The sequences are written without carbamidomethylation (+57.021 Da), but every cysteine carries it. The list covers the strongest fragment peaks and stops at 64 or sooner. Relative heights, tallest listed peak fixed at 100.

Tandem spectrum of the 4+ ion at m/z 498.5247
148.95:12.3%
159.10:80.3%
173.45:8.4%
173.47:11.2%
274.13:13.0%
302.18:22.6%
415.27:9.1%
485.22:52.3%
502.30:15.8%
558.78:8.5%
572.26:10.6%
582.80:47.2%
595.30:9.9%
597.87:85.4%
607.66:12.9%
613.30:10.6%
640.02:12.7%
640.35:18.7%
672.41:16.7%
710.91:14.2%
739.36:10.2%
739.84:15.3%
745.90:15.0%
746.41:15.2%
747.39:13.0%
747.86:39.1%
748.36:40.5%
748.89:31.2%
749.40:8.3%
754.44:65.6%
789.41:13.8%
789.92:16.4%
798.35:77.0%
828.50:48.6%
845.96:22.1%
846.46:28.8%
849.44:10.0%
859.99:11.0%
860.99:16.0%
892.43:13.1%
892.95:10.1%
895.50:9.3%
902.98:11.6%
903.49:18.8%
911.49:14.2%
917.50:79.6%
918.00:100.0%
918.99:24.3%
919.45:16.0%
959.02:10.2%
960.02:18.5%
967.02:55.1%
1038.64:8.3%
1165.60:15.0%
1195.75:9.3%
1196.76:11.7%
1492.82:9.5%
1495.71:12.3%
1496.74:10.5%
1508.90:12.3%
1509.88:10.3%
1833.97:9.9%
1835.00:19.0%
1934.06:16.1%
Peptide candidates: {"GLNISAVRLPREPSNPDR": "high"}
Formula: C84H143N29O27 | Mass error: -0.6 ppm | Backbone bonds with an ion: 13 of 17 | Neutral mass: 1990.070 Da | Residues the ladder does not order: A6-V7, L9-P10, E12-P13, N15-P16
Peak annotations: 1934.06 is y17, 159.10 is z1, 274.13 is z2, 485.22 is z4, 572.26 is z5, 798.35 is z7, 582.80 is z10++, 745.90 is z13++, 789.41 is z14++, 845.96 is z15++, 902.98 is z16++, 640.02 is z17+++, 302.18 is c3, 415.27 is c4, 502.30 is c5, 672.41 is c7, 828.50 is c8, 1038.64 is c10, 597.87 is c11++, 710.91 is c13++, 754.44 is c14++, 859.99 is c16++, 1833.97 is c17, 917.50 is c17++, 1165.60 is z10+H, 640.35 is z17+++ isotope, 746.41 is z13++ isotope, 846.46 is z15++ isotope, 903.49 is z16++ isotope, 918.00 is c17++ isotope

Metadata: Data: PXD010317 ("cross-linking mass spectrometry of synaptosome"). The biological material was derived from Mus musculus. Experimental condition: run type: fraction series; strain: C57BL/6; material: hippocampus; extract: synaptosome fraction; treatment: DSSO cross-linking; fraction: SCX fraction 19. Digested with trypsin. Data were collected with ETD fragmentation on LTQ Orbitrap Elite.